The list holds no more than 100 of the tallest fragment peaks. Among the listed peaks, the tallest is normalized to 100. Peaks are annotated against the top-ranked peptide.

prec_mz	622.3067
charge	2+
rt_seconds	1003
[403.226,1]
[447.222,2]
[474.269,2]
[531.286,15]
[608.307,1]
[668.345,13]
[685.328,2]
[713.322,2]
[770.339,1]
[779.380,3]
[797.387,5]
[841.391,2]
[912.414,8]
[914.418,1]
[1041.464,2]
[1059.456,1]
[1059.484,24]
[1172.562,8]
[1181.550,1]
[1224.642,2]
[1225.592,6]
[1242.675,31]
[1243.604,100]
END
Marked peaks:
y(3)	403.226
b(4)	447.222
y(4)	474.269
y(5)	531.286
y(6)	668.345
a(6)	685.328
b(6)	713.322
b(7)	770.339
y(7)-H2O	779.380
y(7)	797.387
y(8)	912.414
y(9)-H2O	1041.464
y(9)	1059.484
y(10)	1172.562
p	1243.604
Leading candidate: ALFDEHGALDR
Posterior probability: 99%
Other contenders: none
PTMs: none
Formula: C54H82N16O18
Theoretical neutral mass: 1242.5993 Da
Mass error: -0.4 ppm
Share of listed intensity explained: 81%
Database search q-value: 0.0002
From protein: Dihydroorotase (pyrC, B2UP66)
Taxon: Akkermansia muciniphila

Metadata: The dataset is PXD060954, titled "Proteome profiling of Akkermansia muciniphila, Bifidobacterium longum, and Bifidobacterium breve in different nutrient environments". The sample comes from Akkermansia muciniphila ATCC BAA-835. Enzyme: trypsin. Recorded on timsTOF Pro.